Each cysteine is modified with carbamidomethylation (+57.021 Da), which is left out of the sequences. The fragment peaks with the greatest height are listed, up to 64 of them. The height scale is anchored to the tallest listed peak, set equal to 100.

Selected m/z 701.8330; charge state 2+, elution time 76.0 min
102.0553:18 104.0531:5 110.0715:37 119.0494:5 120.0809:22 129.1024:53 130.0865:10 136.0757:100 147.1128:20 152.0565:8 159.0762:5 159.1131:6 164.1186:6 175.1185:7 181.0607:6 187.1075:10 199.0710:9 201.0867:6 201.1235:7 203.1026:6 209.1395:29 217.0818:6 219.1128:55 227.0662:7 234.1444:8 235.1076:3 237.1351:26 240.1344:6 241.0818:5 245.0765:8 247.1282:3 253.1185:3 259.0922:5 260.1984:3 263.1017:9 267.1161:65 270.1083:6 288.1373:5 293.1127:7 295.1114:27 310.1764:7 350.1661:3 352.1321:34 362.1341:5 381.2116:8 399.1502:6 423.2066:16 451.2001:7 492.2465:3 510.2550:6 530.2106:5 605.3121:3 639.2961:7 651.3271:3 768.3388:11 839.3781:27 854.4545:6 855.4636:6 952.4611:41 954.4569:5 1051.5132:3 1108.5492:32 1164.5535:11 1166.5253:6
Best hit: YMGVIAEEEAYK
P(correct): 99%
Modifications: none
Chemical formula: C63H95N13O21S
Calculated mass: 1401.6486 Da
Precursor mass error: +2.0 ppm
Species: Homo sapiens
Residues the ladder does not order: Y1-M2
Peaks accounted for:
102.0553 18 immonium E
104.0531 5 immonium M
110.0715 37 n/a
119.0494 5 n/a
120.0809 22 n/a
129.1024 53 y1-H2O
130.0865 10 y1-NH3
136.0757 100 immonium Y
147.1128 20 y1
152.0565 8 n/a
159.0762 5 n/a
159.1131 6 n/a
164.1186 6 n/a
175.1185 7 n/a
181.0607 6 n/a
187.1075 10 n/a
199.0710 9 n/a
201.0867 6 AE internal
201.1235 7 n/a
203.1026 6 n/a
209.1395 29 n/a
217.0818 6 n/a
219.1128 55 n/a
227.0662 7 n/a
234.1444 8 n/a
235.1076 3 AY internal
237.1351 26 n/a
240.1344 6 n/a
241.0818 5 EE-H2O internal
245.0765 8 n/a
247.1282 3 n/a
253.1185 3 n/a
259.0922 5 EE internal
260.1984 3 n/a
263.1017 9 n/a
267.1161 65 a2
270.1083 6 n/a
288.1373 5 MGV internal
293.1127 7 n/a
295.1114 27 b2
310.1764 7 y2
350.1661 3 n/a
352.1321 34 b3
362.1341 5 n/a
381.2116 8 y3
399.1502 6 n/a
423.2066 16 a4
451.2001 7 b4
492.2465 3 y4-H2O
510.2550 6 y4
530.2106 5 n/a
605.3121 3 n/a
639.2961 7 y5
651.3271 3 n/a
768.3388 11 y6
839.3781 27 y7
854.4545 6 n/a
855.4636 6 n/a
952.4611 41 y8
954.4569 5 n/a
1051.5132 3 n/a
1108.5492 32 y10
1164.5535 11 n/a
1166.5253 6 n/a

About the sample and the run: Sample: Homo sapiens. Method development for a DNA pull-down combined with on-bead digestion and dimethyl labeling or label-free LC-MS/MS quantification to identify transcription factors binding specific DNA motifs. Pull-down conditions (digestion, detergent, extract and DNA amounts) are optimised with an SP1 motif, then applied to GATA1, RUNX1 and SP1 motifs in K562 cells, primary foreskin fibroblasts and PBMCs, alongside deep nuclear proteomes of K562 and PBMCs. Sample details: material: peripheral blood mononuclear cell nuclear extract; treatment: none (nuclear proteome); extract: nuclear extract, FASP digest; method: label-free, SAX fractionation; fraction: SAX pH 3. Ions fragmented via HCD.